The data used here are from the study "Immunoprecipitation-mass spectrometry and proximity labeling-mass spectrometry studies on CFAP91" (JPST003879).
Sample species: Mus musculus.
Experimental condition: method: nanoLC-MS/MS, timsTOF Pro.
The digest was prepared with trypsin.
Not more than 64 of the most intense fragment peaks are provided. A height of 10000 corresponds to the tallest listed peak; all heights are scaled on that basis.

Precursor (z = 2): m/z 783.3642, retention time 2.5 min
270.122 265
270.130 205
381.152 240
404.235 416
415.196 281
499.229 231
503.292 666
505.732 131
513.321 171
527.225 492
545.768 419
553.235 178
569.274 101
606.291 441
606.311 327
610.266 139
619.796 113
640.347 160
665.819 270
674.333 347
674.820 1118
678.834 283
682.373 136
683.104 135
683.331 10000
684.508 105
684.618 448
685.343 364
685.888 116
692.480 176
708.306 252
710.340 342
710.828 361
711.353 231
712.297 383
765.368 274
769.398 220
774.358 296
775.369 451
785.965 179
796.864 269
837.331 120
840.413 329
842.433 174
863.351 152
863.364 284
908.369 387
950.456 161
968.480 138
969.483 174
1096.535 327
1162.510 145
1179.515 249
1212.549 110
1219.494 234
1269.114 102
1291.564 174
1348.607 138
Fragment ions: y4 = 503.29, y10++ = 606.29, y5 = 640.35, y12-H2O++ = 674.33, y12-NH3++ = 674.82, y12++ = 683.33, b7-H2O = 708.31, y6 = 769.40, p-H2O++ = 774.36, y7 = 840.41, b9-H2O = 908.37, y8-H2O = 950.46, y8 = 968.48, y9 = 1096.54, b11 = 1162.51, y12-NH3 = 1348.61
Candidates:
  AEPGDQQAEHVQEK (99%)
PTMs: none
Chemical formula: C64H100N20O26
Theoretical neutral mass: 1564.7118 Da
Matched intensity: 60%
Protein's organism: Mus musculus
Precursor neutral mass: 1564.714 Da
Stretches of unproven order: A1-E2, P3-G4, Q12-K14